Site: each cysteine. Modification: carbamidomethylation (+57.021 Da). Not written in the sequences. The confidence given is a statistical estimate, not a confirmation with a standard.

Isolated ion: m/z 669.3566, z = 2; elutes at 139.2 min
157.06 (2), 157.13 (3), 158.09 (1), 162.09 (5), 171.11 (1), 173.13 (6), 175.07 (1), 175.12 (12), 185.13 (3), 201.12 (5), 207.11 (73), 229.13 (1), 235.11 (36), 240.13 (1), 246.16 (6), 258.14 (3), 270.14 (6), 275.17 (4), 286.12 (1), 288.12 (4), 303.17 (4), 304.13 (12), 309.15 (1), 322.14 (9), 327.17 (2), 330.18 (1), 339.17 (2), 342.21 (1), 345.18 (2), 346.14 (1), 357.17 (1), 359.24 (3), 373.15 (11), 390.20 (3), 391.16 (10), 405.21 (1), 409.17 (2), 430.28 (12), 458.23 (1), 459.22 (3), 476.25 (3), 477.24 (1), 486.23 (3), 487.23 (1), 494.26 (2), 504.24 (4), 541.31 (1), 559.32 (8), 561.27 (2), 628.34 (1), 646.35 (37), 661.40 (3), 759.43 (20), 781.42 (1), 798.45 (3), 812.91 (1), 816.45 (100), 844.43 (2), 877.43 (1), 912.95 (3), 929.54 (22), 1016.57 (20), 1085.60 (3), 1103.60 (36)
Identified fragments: SS-18 internal at 157.06 | AL-28 internal at 157.13 | y1-17 at 158.09 | LG internal at 171.11 | SL-28 internal at 173.13 | SS internal at 175.07 | y1 at 175.12 | AL internal at 185.13 | SL internal at 201.12 | a2 at 207.11 | y2-17 at 229.13 | b2 at 235.11 | SLG-18 internal at 240.13 | y2 at 246.16 | SLG internal at 258.14 | SEA internal at 288.12 | b3-18 at 304.13 | b3 at 322.14 | y3-17 at 342.21 | SSLG internal at 345.18 | y3 at 359.24 | b4-18 at 391.16 | b4 at 409.17 | y4 at 430.28 | b5-18 at 504.24 | y5-18 at 541.31 | y5 at 559.32 | b6-18 at 561.27 | y6-18 at 628.34 | y6 at 646.35 | y7 at 759.43 | y8-18 at 798.45 | y8 at 816.45 | y9 at 929.54 | y10 at 1016.57 | y11-18 at 1085.60 | y11 at 1103.60
Candidates, best first:
1) SFSSLGLSEALAR [0.99]
Modifications: none
Formula: C58H96N16O20
Explained intensity: 87%
Backbone bonds with an ion: 11 of 12
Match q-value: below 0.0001
Protein match: ATP-dependent RNA helicase RhlE (rhlE, Q9I689)
Protein positions: 2-14
Order taken from the database: S1-F2

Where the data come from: The sample was taken from Pseudomonas aeruginosa PAO1. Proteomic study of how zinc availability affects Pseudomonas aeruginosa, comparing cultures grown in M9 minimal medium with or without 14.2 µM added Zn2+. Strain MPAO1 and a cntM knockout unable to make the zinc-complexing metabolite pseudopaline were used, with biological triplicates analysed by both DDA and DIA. Sample conditions: material: cells; medium: M9 minimal medium; time: 16 h (mid-log phase). enzyme=trypsin. Instrument used: Q Exactive.